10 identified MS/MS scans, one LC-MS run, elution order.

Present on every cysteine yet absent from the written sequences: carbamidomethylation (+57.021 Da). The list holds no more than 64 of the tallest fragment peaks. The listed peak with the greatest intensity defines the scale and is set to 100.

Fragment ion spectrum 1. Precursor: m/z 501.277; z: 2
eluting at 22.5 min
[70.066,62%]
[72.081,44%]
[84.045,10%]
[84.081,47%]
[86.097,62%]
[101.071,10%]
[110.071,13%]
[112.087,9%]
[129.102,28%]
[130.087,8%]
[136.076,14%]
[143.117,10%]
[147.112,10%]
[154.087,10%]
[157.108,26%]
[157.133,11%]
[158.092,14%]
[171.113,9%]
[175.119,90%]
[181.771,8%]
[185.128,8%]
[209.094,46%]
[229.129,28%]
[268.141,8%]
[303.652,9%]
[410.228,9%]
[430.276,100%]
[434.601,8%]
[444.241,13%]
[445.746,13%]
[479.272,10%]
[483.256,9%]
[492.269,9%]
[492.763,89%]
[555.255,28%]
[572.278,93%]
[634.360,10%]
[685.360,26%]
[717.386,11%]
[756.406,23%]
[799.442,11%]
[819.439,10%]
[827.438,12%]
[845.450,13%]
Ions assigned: 175.119 (y1), 430.276 (y4), 717.386 (y7), 845.450 (y8), 229.129 (b4²⁺), 572.278 (b5), 685.360 (b6), 756.406 (b7), 827.438 (b8), 157.108 (y1-H2O), 158.092 (y1-NH3), 268.141 (b2-NH3), 555.255 (b5-NH3), 799.442 (a8), 492.269 (p-H2O²⁺), 492.763 (p-NH3²⁺), 157.133 (internal-LA-CO), 185.128 (internal-LA), 84.045 (Imm-Q-NH3), 86.097 (Imm-L/I), 101.071 (Imm-Q), 112.087 (Imm-R-NH3)
Putative peptide: RQATDLAAR, high
Calculated monoisotopic mass: 1000.5414 Da | Backbone bonds with an ion: 7 of 8 | Residues the ladder does not order: A3-T4

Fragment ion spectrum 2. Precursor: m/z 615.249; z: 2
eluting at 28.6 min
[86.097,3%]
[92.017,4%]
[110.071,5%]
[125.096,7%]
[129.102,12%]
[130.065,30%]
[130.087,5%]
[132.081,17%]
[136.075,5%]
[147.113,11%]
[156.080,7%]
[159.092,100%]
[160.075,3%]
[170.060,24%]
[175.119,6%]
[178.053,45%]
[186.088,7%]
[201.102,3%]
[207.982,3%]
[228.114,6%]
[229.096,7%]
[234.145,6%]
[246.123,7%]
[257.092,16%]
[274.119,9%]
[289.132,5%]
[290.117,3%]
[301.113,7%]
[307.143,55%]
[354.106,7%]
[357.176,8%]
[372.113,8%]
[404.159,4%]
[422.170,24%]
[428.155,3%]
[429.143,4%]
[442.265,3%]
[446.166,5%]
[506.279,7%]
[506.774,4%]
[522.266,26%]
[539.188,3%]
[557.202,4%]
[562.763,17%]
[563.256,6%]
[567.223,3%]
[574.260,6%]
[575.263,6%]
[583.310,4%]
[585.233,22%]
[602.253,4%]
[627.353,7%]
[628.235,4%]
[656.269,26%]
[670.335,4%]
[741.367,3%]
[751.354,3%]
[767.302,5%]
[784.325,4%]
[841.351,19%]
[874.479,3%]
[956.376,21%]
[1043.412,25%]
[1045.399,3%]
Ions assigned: 147.113 (y1), 307.143 (y2), 422.170 (y3), 585.233 (y4), 656.269 (y5), 784.325 (y6), 841.351 (y7), 956.376 (y8), 1043.412 (y9), 274.119 (b2), 446.166 (b4), 129.102 (y1-H2O), 130.087 (y1-NH3), 289.132 (y2-H2O), 290.117 (y2-NH3), 404.159 (y3-H2O), 567.223 (y4-H2O), 767.302 (y6-NH3), 428.155 (b4-H2O), 557.202 (b5-NH3), 628.235 (b6-NH3), 246.123 (a2), 186.088 (internal-GQ), 301.113 (internal-DGQ), 136.075 (Imm-Y), 159.092 (Imm-W)
Putative peptide: WSDGQAYDCK, high
Calculated monoisotopic mass: 1228.4819 Da | Backbone bonds with an ion: 9 of 9 | Residues the ladder does not order: none

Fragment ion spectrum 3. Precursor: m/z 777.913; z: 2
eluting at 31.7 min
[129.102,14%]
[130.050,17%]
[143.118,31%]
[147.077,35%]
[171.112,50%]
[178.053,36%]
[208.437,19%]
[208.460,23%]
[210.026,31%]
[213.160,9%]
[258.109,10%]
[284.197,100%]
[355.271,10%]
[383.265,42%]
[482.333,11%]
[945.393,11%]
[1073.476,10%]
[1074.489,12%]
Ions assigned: 147.077 (y1), 945.393 (y9), 1073.476 (y10), 171.112 (b2), 284.197 (b3), 383.265 (b4), 482.333 (b5), 130.050 (y1-NH3), 258.109 (y2-H2O), 143.118 (a2), 355.271 (a4), 213.160 (internal-VL), 1074.489 (y10 isotope)
Putative peptide: AVLVVKPASEGNNEQ, fairly high
Calculated monoisotopic mass: 1553.8049 Da | Backbone bonds with an ion: 6 of 14 | Residues the ladder does not order: A1-V2, P7-E14

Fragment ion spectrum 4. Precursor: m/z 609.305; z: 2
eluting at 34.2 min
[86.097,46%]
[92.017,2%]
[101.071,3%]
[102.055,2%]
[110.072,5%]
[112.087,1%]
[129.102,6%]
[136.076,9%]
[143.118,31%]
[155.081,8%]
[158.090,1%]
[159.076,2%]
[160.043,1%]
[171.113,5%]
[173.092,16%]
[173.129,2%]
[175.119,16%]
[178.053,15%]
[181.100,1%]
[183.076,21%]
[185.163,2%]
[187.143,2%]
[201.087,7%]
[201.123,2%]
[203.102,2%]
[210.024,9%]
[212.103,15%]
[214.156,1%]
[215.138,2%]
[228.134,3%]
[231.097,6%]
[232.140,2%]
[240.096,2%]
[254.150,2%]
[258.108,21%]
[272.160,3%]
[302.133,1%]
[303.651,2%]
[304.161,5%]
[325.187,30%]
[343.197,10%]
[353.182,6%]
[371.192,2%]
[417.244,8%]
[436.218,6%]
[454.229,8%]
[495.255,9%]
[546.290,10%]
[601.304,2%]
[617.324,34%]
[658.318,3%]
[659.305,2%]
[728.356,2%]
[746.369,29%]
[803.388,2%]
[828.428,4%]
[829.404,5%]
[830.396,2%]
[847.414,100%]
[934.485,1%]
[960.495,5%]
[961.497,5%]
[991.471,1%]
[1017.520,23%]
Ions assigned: 175.119 (y1), 304.161 (y2), 417.244 (y3), 546.290 (y4), 617.324 (y5), 746.369 (y6), 847.414 (y7), 960.495 (y8), 1017.520 (y9), 201.087 (b2), 258.108 (b3), 371.192 (b4), 158.090 (y1-NH3), 728.356 (y6-H2O), 829.404 (y7-H2O), 830.396 (y7-NH3), 183.076 (b2-H2O), 240.096 (b3-H2O), 353.182 (b4-H2O), 454.229 (b5-H2O), 102.055 (a1), 173.092 (a2), 343.197 (a4), 143.118 (internal-GI-CO), 171.113 (internal-GI), 187.143 (internal-IT-CO), 203.102 (internal-TE-CO), 215.138 (internal-IT), 231.097 (internal-TE), 254.150 (internal-GIT-H2O), 272.160 (internal-GIT), 302.133 (internal-TEA), 86.097 (Imm-L/I), 112.087 (Imm-R-NH3), 961.497 (y8 isotope)
Putative peptide: EAGITEAELER, high
Calculated monoisotopic mass: 1216.5935 Da | Backbone bonds with an ion: 9 of 10 | Residues the ladder does not order: E1-A2

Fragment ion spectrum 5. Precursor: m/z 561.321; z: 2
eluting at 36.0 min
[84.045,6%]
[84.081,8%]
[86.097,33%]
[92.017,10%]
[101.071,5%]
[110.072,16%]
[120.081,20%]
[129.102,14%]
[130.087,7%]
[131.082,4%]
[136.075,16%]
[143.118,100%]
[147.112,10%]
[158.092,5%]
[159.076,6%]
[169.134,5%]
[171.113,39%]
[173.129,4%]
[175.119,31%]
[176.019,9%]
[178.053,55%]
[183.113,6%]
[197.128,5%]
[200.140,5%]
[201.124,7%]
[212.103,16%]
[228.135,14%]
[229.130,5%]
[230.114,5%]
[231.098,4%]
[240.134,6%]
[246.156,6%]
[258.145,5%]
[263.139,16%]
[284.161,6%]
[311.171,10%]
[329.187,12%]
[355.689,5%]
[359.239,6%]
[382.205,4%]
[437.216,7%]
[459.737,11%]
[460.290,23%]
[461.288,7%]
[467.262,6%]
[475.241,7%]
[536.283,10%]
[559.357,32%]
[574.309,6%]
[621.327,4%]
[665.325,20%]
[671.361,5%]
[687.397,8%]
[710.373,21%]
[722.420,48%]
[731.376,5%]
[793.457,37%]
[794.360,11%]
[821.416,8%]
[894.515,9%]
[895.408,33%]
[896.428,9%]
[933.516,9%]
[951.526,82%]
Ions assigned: 175.119 (y1), 246.156 (y2), 359.239 (y3), 460.290 (y4), 559.357 (y5), 722.420 (y6), 793.457 (y7), 951.526 (y9), 171.113 (b2), 228.135 (b3), 158.092 (y1-NH3), 229.130 (y2-NH3), 933.516 (y9-H2O), 467.262 (y9-H2O²⁺), 311.171 (b4-H2O), 382.205 (b5-H2O), 143.118 (a2), 200.140 (a3), 131.082 (internal-GT-CO), 159.076 (internal-GT), 173.129 (internal-VT-CO), 183.113 (internal-VT-H2O), 201.124 (internal-VT), 212.103 (internal-GTA-H2O), 230.114 (internal-GTA), 240.134 (internal-VGT-H2O), 258.145 (internal-VGT), 263.139 (internal-YV), 86.097 (Imm-L/I), 136.075 (Imm-Y)
Putative peptide: AVGTAYVTIAR, high
Calculated monoisotopic mass: 1120.6241 Da | Backbone bonds with an ion: 9 of 10 | Residues the ladder does not order: A1-V2

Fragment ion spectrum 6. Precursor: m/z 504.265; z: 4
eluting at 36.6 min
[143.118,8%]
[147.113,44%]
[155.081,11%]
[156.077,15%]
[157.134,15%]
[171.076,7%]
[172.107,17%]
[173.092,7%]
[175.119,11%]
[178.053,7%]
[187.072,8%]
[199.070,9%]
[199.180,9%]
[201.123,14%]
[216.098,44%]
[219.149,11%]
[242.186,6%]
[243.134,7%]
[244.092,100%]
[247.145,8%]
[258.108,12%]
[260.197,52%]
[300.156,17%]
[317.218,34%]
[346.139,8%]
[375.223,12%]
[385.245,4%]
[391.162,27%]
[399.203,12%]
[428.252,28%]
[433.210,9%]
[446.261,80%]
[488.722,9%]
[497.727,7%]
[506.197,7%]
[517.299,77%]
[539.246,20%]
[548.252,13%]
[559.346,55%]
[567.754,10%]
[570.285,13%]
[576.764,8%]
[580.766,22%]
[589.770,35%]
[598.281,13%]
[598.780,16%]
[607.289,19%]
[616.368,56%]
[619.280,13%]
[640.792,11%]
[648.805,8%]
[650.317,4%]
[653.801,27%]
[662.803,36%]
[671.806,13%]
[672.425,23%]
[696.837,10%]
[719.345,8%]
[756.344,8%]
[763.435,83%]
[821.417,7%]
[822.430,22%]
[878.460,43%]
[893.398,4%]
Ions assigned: 147.113 (y1), 260.197 (y2), 317.218 (y3), 446.261 (y4), 559.346 (y5), 672.425 (y6), 258.108 (b3), 671.806 (b12²⁺), 242.186 (y2-H2O), 428.252 (y4-H2O), 506.197 (b5-H2O), 619.280 (b6-H2O), 756.344 (b7-H2O), 893.398 (b8-H2O), 497.727 (b9-H2O²⁺), 548.252 (b10-H2O²⁺), 598.780 (b11-H2O²⁺), 662.803 (b12-H2O²⁺), 719.345 (b13-H2O²⁺), 173.092 (a2), 300.156 (internal-IEG)
Putative peptide: EAGEHIHHTTTQLIEGLK, fairly high
Calculated monoisotopic mass: 2013.0280 Da | Backbone bonds with an ion: 7 of 17 | Residues the ladder does not order: E1-G3, E4-Q12

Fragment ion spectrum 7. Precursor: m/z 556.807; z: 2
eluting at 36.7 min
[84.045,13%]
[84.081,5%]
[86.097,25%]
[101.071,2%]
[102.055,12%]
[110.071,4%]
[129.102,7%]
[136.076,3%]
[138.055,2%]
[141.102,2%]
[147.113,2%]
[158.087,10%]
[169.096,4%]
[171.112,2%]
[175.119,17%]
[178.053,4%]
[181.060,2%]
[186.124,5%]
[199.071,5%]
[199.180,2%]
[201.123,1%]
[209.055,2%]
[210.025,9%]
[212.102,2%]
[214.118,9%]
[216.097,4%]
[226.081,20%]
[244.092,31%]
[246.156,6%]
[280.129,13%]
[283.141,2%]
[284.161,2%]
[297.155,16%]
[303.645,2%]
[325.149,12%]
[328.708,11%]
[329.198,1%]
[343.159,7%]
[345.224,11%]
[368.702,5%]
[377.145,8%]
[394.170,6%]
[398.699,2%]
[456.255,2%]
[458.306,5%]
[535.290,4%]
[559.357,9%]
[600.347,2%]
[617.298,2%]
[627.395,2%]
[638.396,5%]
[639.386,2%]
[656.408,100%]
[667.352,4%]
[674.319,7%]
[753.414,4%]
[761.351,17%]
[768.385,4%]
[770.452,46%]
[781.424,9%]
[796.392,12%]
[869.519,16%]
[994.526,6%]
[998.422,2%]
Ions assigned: 175.119 (y1), 246.156 (y2), 345.224 (y3), 458.306 (y4), 559.357 (y5), 656.408 (y6), 328.708 (y6²⁺), 770.452 (y7), 869.519 (y8), 244.092 (b2), 343.159 (b3), 768.385 (b7), 638.396 (y6-H2O), 639.386 (y6-NH3), 226.081 (b2-H2O), 325.149 (b3-H2O), 102.055 (a1), 216.097 (a2), 171.112 (internal-VA), 186.124 (internal-NV-CO), 212.102 (internal-NP), 214.118 (internal-NV), 84.045 (Imm-E-H2O), 86.097 (Imm-L/I)
Putative peptide: ENVNPTIVAR, high
Calculated monoisotopic mass: 1111.5986 Da | Backbone bonds with an ion: 8 of 9 | Residues the ladder does not order: E1-N2
Probable co-eluting peptide: ADRLPNELSGGEQQR, charge 3, m/z 557.28; its peaks: 456.255 (b4), 617.298 (y5), 667.352 (b6), 674.319 (y6), 761.351 (y7), 796.392 (b7)

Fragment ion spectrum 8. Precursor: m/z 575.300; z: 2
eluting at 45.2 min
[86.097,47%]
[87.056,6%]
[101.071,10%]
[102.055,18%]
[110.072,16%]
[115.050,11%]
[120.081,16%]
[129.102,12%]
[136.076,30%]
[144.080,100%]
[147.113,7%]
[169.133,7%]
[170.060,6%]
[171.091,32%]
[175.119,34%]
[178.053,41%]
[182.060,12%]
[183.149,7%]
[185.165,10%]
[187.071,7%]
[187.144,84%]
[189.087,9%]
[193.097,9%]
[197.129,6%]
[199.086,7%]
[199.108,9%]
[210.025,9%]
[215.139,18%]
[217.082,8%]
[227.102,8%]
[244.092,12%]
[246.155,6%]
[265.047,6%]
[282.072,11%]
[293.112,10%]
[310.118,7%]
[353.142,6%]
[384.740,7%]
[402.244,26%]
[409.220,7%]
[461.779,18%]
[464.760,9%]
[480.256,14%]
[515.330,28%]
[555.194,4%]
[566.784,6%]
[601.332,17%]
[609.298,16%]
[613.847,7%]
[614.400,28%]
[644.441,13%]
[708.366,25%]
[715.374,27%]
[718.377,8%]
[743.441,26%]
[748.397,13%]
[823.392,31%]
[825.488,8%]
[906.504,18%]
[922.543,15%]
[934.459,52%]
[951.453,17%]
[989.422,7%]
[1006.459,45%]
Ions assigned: 175.119 (y1), 246.155 (y2), 402.244 (y4), 515.330 (y5), 614.400 (y6), 743.441 (y7), 906.504 (y8), 115.050 (b2), 244.092 (b3), 87.056 (a2), 566.784 (p-NH3²⁺), 86.097 (Imm-L/I), 102.055 (Imm-E), 136.076 (Imm-Y)
Putative peptide: GGEYEVLGVAR, high
Calculated monoisotopic mass: 1148.5826 Da | Backbone bonds with an ion: 8 of 10 | Residues the ladder does not order: G8-V9

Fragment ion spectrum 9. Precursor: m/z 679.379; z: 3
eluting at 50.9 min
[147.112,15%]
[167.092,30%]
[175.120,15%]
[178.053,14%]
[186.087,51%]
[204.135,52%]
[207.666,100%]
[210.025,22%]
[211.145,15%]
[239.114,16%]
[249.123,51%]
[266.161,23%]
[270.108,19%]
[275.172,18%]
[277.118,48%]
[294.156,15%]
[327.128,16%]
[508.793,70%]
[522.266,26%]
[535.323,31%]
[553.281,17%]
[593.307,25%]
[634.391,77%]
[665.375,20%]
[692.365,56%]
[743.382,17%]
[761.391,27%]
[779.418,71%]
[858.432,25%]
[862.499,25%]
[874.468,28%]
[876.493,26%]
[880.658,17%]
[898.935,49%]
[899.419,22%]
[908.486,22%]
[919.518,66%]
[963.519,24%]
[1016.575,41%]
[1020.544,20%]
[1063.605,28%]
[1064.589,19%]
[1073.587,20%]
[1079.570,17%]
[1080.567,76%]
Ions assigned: 147.112 (y1), 204.135 (y2), 275.172 (y3), 535.323 (y5), 634.391 (y6), 862.499 (y8), 919.518 (y9), 1016.575 (y10), 508.793 (y10²⁺), 1073.587 (y11), 522.266 (b5), 593.307 (b6), 692.365 (b7), 779.418 (b8), 963.519 (b10), 1020.544 (b11), 761.391 (b8-H2O), 874.468 (b9-H2O), 270.108 (internal-PGD), 327.128 (internal-GPGD)
Putative peptide: EAIAHAVSLAGPGDIVFLAGK, high
Calculated monoisotopic mass: 2035.1102 Da | Backbone bonds with an ion: 13 of 20 | Residues the ladder does not order: E1-H5, L9-A10, D14-I15, F17-L18

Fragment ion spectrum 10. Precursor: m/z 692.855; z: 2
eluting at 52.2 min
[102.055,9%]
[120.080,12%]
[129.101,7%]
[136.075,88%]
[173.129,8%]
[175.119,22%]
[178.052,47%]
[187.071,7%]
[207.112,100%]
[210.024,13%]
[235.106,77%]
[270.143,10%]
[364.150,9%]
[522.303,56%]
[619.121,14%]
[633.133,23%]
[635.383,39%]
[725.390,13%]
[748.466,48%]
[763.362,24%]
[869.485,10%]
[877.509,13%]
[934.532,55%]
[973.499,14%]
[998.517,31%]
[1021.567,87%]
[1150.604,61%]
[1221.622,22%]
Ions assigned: 175.119 (y1), 522.303 (y4), 635.383 (y5), 748.466 (y6), 877.509 (y7), 934.532 (y8), 1021.567 (y9), 1150.604 (y10), 235.106 (b2), 364.150 (b3), 207.112 (a2), 187.071 (internal-GE), 102.055 (Imm-E), 120.080 (Imm-F), 136.075 (Imm-Y)
Putative peptide: YAESGELLSFLR, fairly high
Calculated monoisotopic mass: 1383.7034 Da | Backbone bonds with an ion: 8 of 11 | Residues the ladder does not order: Y1-A2, S9-L11

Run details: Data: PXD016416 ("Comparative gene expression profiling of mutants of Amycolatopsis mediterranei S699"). This one is from Amycolatopsis mediterranei S699. The sample: material: cells. Digestion protease: trypsin. The instrument used was Q Exactive.